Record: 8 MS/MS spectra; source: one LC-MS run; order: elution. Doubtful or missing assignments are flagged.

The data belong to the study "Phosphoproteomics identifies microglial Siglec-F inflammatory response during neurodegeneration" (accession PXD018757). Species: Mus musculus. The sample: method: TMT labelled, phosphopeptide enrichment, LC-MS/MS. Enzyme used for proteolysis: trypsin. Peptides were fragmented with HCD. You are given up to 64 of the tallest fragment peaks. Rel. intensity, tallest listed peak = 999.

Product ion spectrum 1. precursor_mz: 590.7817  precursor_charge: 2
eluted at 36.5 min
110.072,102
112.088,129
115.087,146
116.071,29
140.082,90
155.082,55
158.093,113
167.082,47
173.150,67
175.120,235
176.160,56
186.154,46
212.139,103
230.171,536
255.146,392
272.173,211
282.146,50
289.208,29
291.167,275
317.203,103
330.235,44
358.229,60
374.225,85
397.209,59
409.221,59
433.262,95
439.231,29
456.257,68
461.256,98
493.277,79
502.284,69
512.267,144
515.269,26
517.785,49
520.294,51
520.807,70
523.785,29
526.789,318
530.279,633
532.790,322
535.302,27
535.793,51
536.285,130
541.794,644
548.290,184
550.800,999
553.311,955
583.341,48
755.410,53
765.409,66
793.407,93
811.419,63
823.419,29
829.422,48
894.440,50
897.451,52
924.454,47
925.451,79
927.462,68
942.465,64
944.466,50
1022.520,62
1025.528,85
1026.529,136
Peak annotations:
y5 553.311
parent-H3PO4²⁺ 541.794
b4-H3PO4 530.279
intact tag 230.171
y2-NH3 255.146
y1 175.120
y2 272.173
y5-NH3 536.285
R-NH3 immonium 112.088
y1-NH3 158.093
b1 317.203
b3 461.256
a3 433.262
b2 374.225
y4 456.257
b7-H3PO4 811.419
internal PPS 282.146
y4-NH3 439.231
a1 289.208
y5-H2O 535.302
Candidate: [TMT6plex]-SGSS[Phospho]PPSPR
Estimated confidence: firm, 98%
Also possible: none
Modifications: a TMT 6/10/11-plex tag on the N-terminus and phosphorylation on S4
Matched intensity: 50%
Neutral mass: 1179.549 Da
Order not fixed by the main ion series: P6-S7

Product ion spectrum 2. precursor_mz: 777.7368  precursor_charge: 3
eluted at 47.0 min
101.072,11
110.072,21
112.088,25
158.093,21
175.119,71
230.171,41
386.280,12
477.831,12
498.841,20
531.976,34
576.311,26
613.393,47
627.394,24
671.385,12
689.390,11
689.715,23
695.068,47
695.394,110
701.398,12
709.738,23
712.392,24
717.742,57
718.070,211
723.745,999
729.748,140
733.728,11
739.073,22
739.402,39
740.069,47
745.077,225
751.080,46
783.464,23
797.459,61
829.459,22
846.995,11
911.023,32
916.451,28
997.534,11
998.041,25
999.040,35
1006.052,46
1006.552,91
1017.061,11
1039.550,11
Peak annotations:
parent-H3PO4³⁺ 745.077
y1 175.119
intact tag 230.171
y8-CH4SO 916.451
y5 576.311
R-NH3 immonium 112.088
b7-H3PO4²⁺ 627.394
b10-H3PO4²⁺ 829.459
y1-NH3 158.093
b5-H3PO4²⁺ 498.841
b3²⁺ 386.280
Q immonium 101.072
Candidate: [TMT6plex]-K[TMT6plex]ALS[Phospho]RQEM[Oxidation]QEVQSSR
Estimated confidence: good, 90%
Also possible: none
Modifications: a TMT 6/10/11-plex tag on the N-terminus, a TMT 6/10/11-plex tag on K1, phosphorylation on S4 and oxidation on M8
Matched intensity: 19%
Neutral mass: 2330.189 Da
Order not fixed by the main ion series: K1-L3, S4-E10, V11-S14

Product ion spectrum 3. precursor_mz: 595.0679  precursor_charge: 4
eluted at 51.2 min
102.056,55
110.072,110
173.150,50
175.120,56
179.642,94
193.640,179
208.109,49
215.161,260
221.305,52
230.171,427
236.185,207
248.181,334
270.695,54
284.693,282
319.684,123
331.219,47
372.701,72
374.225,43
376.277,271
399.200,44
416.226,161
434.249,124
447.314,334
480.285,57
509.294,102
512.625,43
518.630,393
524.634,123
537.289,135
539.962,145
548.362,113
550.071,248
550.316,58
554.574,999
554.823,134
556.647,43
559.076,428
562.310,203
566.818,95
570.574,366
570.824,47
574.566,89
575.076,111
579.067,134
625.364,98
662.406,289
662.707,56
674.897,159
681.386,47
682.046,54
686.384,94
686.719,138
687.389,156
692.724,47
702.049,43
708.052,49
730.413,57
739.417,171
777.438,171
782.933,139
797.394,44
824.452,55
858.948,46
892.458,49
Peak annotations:
intact tag 230.171
parent-H3PO4⁴⁺ 570.574
y2 447.314
y4 662.406
b3-H3PO4²⁺ 284.693
y1 376.277
b1²⁺ 193.640
y9²⁺ 739.417
y5 777.438
y8²⁺ 674.897
internal VK[TMT6plex]DD 687.389
y10²⁺ 782.933
parent-CH4SO⁴⁺ 579.067
y3 548.362
y7²⁺ 625.364
y9-H2O²⁺ 730.413
E immonium 102.056
y6 892.458
parent-H3PO4⁴⁺ 13C 570.824
Candidate: [TMT6plex]-RLS[Phospho]M[Oxidation]SEVK[TMT6plex]DDNTAK[TMT6plex]
Estimated confidence: good, 95%
Also possible: none
Modifications: a TMT 6/10/11-plex tag on the N-terminus, phosphorylation on S3, oxidation on M4, a TMT 6/10/11-plex tag on K8 and a TMT 6/10/11-plex tag on K14
Matched intensity: 37%
Neutral mass: 2376.242 Da
Order not fixed by the main ion series: L2-M4

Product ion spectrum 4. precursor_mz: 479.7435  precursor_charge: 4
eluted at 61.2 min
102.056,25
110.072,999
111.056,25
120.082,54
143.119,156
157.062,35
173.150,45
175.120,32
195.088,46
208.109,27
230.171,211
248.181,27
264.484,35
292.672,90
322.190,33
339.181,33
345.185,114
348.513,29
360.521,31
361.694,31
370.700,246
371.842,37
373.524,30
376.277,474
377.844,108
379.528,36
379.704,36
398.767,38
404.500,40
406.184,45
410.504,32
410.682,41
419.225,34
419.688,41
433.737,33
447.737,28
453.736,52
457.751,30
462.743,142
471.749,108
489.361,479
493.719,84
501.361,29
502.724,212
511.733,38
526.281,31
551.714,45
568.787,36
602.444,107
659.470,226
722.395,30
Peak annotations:
H immonium 110.072
y2 489.361
y1 376.277
y4 659.470
intact tag 230.171
y3 602.444
b3-H3PO4²⁺ 292.672
internal HG 195.088
b7-H2O²⁺ 551.714
b5-H3PO4²⁺ 419.688
y5²⁺ 398.767
b7-H3PO4²⁺ 511.733
E immonium 102.056
Candidate: [TMT6plex]-S[Phospho]RESS[Phospho]PSHGLLK[TMT6plex]
Estimated confidence: fair, 65%
Also possible: [TMT6plex]-S[Phospho]RES[Phospho]SPSHGLLK[TMT6plex] - speculative, 15%; [TMT6plex]-SRES[Phospho]S[Phospho]PSHGLLK[TMT6plex] - speculative, 10%; [TMT6plex]-S[Phospho]RESSPS[Phospho]HGLLK[TMT6plex] - speculative, 5%
Positional isomers that this scan does not fully resolve.
Neutral mass: 1914.945 Da

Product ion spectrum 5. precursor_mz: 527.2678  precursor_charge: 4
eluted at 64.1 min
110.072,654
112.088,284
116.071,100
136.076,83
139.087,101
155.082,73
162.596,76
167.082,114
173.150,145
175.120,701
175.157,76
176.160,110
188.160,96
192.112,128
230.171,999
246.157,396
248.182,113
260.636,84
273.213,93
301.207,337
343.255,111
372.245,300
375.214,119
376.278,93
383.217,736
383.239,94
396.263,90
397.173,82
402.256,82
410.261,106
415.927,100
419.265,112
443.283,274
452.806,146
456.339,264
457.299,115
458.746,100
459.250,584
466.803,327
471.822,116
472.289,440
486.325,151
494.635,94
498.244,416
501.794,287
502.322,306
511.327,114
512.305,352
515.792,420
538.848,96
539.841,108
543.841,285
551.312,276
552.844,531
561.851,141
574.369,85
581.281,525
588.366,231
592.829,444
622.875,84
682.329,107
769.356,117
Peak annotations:
intact tag 230.171
y3 383.217
y1 175.120
H immonium 110.072
b3²⁺ 459.250
b6-H3PO4²⁺ 552.844
y5-CH4SO 581.281
b6-H2O²⁺ 592.829
b4²⁺ 515.792
y4 498.244
y2 246.157
b4-H3PO4²⁺ 466.803
b5-H3PO4²⁺ 502.322
R-NH3 immonium 112.088
b5²⁺ 551.312
b7-H3PO4²⁺ 588.366
y3²⁺ 192.112
y7-CH4SO 769.356
y6-CH4SO 682.329
b3-H3PO4²⁺ 410.261
Y immonium 136.076
b1 397.173
Candidate: [TMT6plex]-S[Phospho]K[TMT6plex]YLATASTM[Oxidation]DHAR
Estimated confidence: firm, 99%
Also possible: none
Modifications: a TMT 6/10/11-plex tag on the N-terminus, phosphorylation on S1, a TMT 6/10/11-plex tag on K2 and oxidation on M10
Matched intensity: 59%
Neutral mass: 2105.042 Da
Order not fixed by the main ion series: K2-Y3, T6-M10

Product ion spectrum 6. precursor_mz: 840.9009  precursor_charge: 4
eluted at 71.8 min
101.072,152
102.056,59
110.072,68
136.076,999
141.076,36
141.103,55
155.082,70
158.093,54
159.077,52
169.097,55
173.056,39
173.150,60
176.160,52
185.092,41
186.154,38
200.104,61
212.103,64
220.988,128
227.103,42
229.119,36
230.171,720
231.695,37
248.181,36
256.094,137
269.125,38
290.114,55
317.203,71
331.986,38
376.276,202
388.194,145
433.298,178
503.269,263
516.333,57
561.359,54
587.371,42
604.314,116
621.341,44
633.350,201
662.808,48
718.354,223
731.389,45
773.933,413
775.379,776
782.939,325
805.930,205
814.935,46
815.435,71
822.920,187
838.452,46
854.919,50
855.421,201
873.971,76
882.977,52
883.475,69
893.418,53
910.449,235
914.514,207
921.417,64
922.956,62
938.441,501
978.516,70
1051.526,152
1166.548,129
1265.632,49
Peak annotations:
Y immonium 136.076
b6 775.379
intact tag 230.171
b7 938.441
b3 503.269
a7 910.449
b5 718.354
y7-CH4SO 914.514
y14-H3PO4²⁺ 805.930
y1 376.276
y14-CH4SO²⁺ 822.920
y2 433.298
Q immonium 101.072
b8 1051.526
b9 1166.548
b4 604.314
b1 317.203
internal GP 155.082
y7 978.516
b7-NH3 921.417
internal QA 200.104
E immonium 102.056
y3-CH4SO 516.333
internal PA 169.097
internal PA-CO 141.103
internal GT 159.077
y14²⁺ 854.919
y4-CH4SO 587.371
internal EP 227.103
internal DG 173.056
internal LD 229.119
Candidate: [TMT6plex]-SGETNGYLDGTQAEPAAGPRT[Phospho]PETAM[Oxidation]GK[TMT6plex]
Estimated confidence: good, 85%
Also possible: none
Modifications: a TMT 6/10/11-plex tag on the N-terminus, phosphorylation on T21, oxidation on M26 and a TMT 6/10/11-plex tag on K28
Matched intensity: 68%
Neutral mass: 3359.574 Da
Order not fixed by the main ion series: G2-E3, G10-E14, P15-T21, P22-M26

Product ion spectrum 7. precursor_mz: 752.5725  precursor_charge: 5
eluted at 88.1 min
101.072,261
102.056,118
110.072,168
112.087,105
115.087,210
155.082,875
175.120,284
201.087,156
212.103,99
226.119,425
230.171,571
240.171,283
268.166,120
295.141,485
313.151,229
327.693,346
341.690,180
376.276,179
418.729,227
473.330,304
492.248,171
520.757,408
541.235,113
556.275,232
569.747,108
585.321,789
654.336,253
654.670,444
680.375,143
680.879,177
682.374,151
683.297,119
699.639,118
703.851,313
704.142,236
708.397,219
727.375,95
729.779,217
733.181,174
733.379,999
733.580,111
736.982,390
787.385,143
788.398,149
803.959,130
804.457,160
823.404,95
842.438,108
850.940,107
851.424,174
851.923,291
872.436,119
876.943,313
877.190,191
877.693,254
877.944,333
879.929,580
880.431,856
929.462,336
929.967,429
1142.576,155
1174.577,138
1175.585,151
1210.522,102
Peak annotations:
y19²⁺ 13C 880.431
b4-H3PO4 585.321
y19²⁺ 879.929
intact tag 230.171
y20²⁺ 13C 929.967
y20²⁺ 929.462
y18²⁺ 13C 851.923
y1 175.120
Q immonium 101.072
y18²⁺ 851.424
b5-H3PO4 682.374
y12 13C 1175.585
y8 788.398
y16²⁺ 787.385
y12 1174.577
y9-NH3 872.436
b4 683.297
E immonium 102.056
R-NH3 immonium 112.087
Candidate: [TMT6plex]-QSGT[Phospho]PPGM[Oxidation]GAPGIPGASIVGGAGGREPSTTSGGGQLNR
Estimated confidence: tentative, 45%
Also possible: [TMT6plex]-QS[Phospho]GTPPGM[Oxidation]GAPGIPGASIVGGAGGREPSTTSGGGQLNR - speculative, 15%
Positional isomers that this scan does not fully resolve.
Neutral mass: 3757.826 Da

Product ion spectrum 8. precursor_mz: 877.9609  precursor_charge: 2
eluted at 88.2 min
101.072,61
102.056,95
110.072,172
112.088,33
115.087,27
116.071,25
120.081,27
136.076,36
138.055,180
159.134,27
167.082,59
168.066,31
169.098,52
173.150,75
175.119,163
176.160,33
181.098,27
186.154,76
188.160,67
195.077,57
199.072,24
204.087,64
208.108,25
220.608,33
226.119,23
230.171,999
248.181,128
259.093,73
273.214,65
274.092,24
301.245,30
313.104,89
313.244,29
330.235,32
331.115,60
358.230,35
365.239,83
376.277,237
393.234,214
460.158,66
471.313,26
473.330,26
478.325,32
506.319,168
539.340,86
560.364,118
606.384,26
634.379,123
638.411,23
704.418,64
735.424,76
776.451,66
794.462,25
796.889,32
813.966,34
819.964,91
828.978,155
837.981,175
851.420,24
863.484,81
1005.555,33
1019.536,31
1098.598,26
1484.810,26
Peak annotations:
intact tag 230.171
y1 376.277
b1 393.234
b2 506.319
parent-H3PO4²⁺ 828.978
b3 634.379
y2 539.340
a1 365.239
b5 863.484
b4 735.424
Q immonium 101.072
Y immonium 136.076
a2 478.325
b7-H3PO4 1019.536
a3 606.384
y5-H3PO4 794.462
y3 638.411
Candidate: [TMT6plex]-YLQTQSS[Phospho]VYK[TMT6plex]
Estimated confidence: tentative, 60%
Also possible: [TMT6plex]-YLQTQS[Phospho]SVYK[TMT6plex] - tentative, 40%
Positional isomers that this scan does not fully resolve.
Neutral mass: 1753.907 Da